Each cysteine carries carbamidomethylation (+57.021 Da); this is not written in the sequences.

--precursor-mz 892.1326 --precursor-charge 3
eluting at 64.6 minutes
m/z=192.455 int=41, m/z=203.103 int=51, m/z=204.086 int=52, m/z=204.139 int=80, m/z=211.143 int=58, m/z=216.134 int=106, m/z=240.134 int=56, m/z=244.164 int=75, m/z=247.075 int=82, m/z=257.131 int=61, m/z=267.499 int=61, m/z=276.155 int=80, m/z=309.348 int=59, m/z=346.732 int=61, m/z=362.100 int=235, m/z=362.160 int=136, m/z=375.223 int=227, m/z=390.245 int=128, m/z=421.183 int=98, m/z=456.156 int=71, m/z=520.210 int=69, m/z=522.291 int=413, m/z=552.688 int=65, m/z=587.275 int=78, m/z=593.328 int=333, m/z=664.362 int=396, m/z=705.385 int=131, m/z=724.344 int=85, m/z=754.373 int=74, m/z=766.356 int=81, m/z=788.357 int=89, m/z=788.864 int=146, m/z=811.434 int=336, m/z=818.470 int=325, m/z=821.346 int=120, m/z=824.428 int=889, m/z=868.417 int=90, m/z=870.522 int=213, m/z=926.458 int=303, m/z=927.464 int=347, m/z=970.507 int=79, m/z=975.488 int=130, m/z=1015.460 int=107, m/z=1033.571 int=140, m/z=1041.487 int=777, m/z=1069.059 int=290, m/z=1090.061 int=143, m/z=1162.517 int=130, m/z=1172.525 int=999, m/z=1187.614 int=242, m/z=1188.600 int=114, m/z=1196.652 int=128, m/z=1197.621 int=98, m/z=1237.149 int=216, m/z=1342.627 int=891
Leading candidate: (carb)-HKPKATKEQLKAVMDDFAAFVEK (0.85)
Molecular formula: C120H192N32O35S
Monoisotopic mass: 2673.3949 Da
Explained intensity: 50%
Bonds covered: 10 of 22
Measured neutral mass: 2673.376 Da
Stretches of unproven order: H1-K11, A12-V13, E22-K23
Fragment assignments: 247.075 is MD internal, 276.155 is y2, 362.100 is MDD internal, 375.223 is y3, 522.291 is y4, 593.328 is y5, 664.362 is y6, 811.434 is y7, 926.458 is y8, 927.464 is y8 isotope, 1041.487 is y9, 1172.525 is y10, 1342.627 is y12

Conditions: Taxon: Homo sapiens. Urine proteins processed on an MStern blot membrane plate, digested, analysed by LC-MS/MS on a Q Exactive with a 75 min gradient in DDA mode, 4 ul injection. Recorded for this sample: material: urine; method: MStern blot, Q Exactive, 75 min gradient, DDA. Enzyme: trypsin. MS/MS fragmentation: HCD.